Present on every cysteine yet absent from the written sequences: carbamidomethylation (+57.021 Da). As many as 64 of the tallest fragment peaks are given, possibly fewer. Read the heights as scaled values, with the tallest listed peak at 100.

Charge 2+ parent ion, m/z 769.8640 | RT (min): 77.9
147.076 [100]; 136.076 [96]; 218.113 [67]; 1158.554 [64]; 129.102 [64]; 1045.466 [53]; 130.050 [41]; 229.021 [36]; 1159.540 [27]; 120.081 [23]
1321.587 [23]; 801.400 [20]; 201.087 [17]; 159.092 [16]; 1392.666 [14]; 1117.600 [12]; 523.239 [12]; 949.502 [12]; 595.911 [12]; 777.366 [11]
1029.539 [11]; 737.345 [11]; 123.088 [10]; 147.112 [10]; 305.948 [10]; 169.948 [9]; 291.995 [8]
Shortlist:
* KSIDDLEDELYAQ: 0.90
Monoisotopic mass: 1537.7148 Da | Matched intensity: 61% | Backbone bonds with an ion: 5 of 12 | Protein match: Tropomyosin alpha-1 chain (TPM1, P09493) | Taxon: Homo sapiens | Observed mass: 1537.713 Da
Explained peaks: 147.076 y1, 136.076 imm Y, 218.113 y2, 1158.554 b10, 1045.466 b9, 130.050 y1-NH3, 801.400 b7, 201.087 y2-NH3, 1392.666 b12, 523.239 b9(2+)

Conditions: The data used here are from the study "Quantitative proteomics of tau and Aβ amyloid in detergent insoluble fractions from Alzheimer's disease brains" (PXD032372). Sample source (organism): Homo sapiens. Conditions of this sample: material: frontal cortex; clinical group: Alzheimer's disease. Enzymatic digestion was performed using Lys-N. Instrument and fragmentation method: Orbitrap Eclipse, HCD.